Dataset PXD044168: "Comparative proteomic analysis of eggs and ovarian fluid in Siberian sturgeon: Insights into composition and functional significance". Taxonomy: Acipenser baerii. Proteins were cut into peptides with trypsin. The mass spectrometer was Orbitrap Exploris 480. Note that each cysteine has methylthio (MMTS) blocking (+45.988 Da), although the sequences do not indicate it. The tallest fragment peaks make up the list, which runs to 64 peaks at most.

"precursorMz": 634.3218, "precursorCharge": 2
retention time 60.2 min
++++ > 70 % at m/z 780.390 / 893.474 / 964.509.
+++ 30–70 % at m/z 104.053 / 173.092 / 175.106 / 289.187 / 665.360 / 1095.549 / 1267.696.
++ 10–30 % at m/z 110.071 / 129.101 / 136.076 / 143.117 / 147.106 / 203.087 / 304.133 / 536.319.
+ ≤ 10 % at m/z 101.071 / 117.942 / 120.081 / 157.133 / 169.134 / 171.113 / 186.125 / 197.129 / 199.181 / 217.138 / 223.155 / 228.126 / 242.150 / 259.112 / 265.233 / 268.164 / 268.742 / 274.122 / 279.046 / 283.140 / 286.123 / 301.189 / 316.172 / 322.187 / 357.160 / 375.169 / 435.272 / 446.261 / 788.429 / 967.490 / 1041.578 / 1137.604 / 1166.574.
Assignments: 322.19 (y2) | 435.27 (y3) | 536.32 (y4) | 665.36 (y5) | 780.39 (y6) | 893.47 (y7) | 964.51 (y8) | 1095.55 (y9) | 173.09 (b2) | 304.13 (b3) | 375.17 (b4) | 286.12 (b3-H2O) | 357.16 (b4-H2O) | 203.09 (AM internal) | 274.12 (AMA internal) | 104.05 (imm M) | 120.08 (imm F)
Proposed sequence: TAMALDETLFR
Confidence: 99%
Mods: none; Chemical formula: C55H90N14O18S; Calculated mass: 1266.6278 Da; Explained intensity: 61%; Bonds covered: 8 of 10; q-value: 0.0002; Observed mass: 1266.629 Da